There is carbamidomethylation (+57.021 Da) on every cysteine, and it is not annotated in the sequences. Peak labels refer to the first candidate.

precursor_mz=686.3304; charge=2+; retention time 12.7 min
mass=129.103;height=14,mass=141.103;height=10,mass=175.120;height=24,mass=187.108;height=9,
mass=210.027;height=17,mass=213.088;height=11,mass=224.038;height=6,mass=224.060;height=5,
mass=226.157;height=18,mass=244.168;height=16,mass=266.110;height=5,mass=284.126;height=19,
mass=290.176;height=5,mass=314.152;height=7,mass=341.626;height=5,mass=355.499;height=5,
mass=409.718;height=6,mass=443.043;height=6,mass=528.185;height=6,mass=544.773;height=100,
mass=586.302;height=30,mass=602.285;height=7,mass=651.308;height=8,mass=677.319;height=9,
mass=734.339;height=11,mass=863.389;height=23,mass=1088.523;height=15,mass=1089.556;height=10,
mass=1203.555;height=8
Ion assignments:
141.103,a2
175.120,y1
187.108,internal-SV
213.088,internal-PD
226.157,internal-PK
266.110,b3-18
284.126,b3
544.773,y10(2+)
602.285,y11(2+)
677.319,p-18(2+)
734.339,y7
863.389,y8
1088.523,y10
1203.555,y11
What it could be:
* APDPKENGSSVDR (90%)
Formula: C55H90N18O23
Mass error: +2.6 ppm
Intensity explained: 65%
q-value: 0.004
Order taken from the database: A1-P2, P4-K5, N7-D12

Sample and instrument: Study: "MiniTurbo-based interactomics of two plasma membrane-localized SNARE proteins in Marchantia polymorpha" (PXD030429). Species sampled: Marchantia polymorpha. The enzyme used for digestion was trypsin. MS2 spectra: HCD, acquired on Q Exactive.